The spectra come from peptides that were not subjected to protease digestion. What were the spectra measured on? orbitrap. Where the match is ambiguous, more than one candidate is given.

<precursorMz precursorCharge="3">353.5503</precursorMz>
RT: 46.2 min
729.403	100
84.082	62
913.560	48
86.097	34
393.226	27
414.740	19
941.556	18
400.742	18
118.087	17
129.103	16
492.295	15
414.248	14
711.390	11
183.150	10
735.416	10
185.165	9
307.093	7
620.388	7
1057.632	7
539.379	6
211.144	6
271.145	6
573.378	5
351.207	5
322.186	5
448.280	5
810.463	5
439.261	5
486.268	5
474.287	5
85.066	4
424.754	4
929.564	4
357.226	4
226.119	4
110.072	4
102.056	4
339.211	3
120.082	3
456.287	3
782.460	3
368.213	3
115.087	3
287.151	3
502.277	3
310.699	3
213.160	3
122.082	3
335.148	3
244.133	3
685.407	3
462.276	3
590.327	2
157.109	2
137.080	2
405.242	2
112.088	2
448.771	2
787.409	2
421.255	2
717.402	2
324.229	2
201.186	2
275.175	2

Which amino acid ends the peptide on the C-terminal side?
V = valine.

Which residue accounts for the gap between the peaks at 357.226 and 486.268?
Peak-to-peak difference 129.042; matches glutamate (E), residue mass 129.043.

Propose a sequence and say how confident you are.
RLSESRVLV, 0.99

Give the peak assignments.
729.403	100 b6
84.082	62 n/a
913.560	48 a8
86.097	34 L/I immonium
393.226	27 n/a
414.740	19 b7(2+)
941.556	18 b8
400.742	18 n/a
118.087	17 y1
129.103	16 n/a
492.295	15 n/a
414.248	14 n/a
711.390	11 b6-H2O
183.150	10 n/a
735.416	10 n/a
185.165	9 n/a
307.093	7 n/a
620.388	7 n/a
1057.632	7 n/a
539.379	6 n/a
211.144	6 n/a
271.145	6 n/a
573.378	5 y5
351.207	5 n/a
322.186	5 n/a
448.280	5 n/a
810.463	5 b7-H2O
439.261	5 n/a
486.268	5 b4
474.287	5 n/a
85.066	4 n/a
424.754	4 n/a
929.564	4 n/a
357.226	4 b3
226.119	4 n/a
110.072	4 n/a
102.056	4 E immonium
339.211	3 b3-H2O
120.082	3 n/a
456.287	3 n/a
782.460	3 n/a
368.213	3 n/a
115.087	3 n/a
287.151	3 b5(2+)
502.277	3 n/a
310.699	3 n/a
213.160	3 y2-H2O
122.082	3 n/a
335.148	3 n/a
244.133	3 n/a
685.407	3 n/a
462.276	3 b8-H2O(2+)
590.327	2 n/a
157.109	2 n/a
137.080	2 n/a
405.242	2 n/a
112.088	2 R-NH3 immonium
448.771	2 n/a
787.409	2 n/a
421.255	2 n/a
717.402	2 n/a
324.229	2 n/a
201.186	2 n/a
275.175	2 n/a